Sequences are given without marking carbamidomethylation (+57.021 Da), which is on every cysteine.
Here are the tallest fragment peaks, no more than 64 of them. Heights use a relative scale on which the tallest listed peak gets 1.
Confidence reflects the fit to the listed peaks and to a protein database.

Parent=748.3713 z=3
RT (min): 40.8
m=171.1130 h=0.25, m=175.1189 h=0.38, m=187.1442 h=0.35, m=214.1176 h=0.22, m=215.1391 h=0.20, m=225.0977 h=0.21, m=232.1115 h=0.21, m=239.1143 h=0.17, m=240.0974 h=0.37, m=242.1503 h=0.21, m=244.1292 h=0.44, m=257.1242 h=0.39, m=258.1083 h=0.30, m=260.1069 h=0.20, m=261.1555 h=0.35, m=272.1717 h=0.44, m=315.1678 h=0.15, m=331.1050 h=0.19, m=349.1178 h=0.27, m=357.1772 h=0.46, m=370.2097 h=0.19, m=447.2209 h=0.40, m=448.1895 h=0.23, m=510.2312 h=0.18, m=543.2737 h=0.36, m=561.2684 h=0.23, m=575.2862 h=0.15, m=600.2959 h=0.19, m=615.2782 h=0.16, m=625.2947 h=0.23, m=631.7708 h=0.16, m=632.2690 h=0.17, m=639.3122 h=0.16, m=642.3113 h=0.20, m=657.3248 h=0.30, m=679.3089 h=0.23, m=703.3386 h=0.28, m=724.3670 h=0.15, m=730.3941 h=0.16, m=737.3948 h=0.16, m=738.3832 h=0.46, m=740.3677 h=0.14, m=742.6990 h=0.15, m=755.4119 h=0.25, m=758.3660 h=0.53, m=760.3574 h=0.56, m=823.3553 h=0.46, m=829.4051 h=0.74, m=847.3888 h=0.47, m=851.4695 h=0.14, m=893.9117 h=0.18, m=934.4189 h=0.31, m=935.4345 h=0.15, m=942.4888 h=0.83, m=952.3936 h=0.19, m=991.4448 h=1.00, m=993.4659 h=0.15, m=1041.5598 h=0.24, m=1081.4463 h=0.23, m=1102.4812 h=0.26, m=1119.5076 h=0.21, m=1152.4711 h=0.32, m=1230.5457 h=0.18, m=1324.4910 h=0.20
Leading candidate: VNTANAALIQQQGSSGGAQGEGGK
Estimated probability: 99%
PTMs: none | Elemental formula: C90H151N31O36 | Calculated monoisotopic mass: 2242.0938 Da | Precursor error: -0.8 ppm | Bond coverage: 13 of 23 | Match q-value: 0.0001 | Source protein: Outer-arm dynein beta (GL50803_0017243A, A0A644F2E5) | Residues: 314-337 | Species: Giardia intestinalis | Neutral mass: 2242.092 Da | Residues whose order the peaks leave open: V1-N2, A4-A7, I9-Q11, G17-A18, G20-E21, G22-K24
Assignments:
991.4448: y12
760.3574: y9
847.3888: y10
738.3832: b8-NH3
244.1292: y3-NH3
447.2209: y5
257.1242: internal-ANA
261.1555: y3
934.4189: y11
703.3386: y8
1102.4812: y13-NH3
755.4119: b8
679.3089: y15-H2O(2+)
625.2947: b7-NH3
214.1176: b2
1119.5076: y13
642.3113: b7
370.2097: internal-IQQ
1230.5457: y14-NH3
737.3948: b8-H2O
615.2782: y14-H2O(2+)
742.6990: parent-NH3(3+)
315.1678: b3
575.2862: y6
851.4695: b9-NH3

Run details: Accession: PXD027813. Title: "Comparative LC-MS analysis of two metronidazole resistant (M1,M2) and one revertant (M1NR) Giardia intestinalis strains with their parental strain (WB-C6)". In terms of species, the sample is from Giardia lamblia ATCC 50803. Conditions of this sample: material: trophozoite cells; medium: TYI-S-33; strain: WB-C6; genotype: parental, metronidazole sensitive. Proteins were subjected to digestion with trypsin. Instrument used: Q Exactive Plus. Fragmentation used: HCD.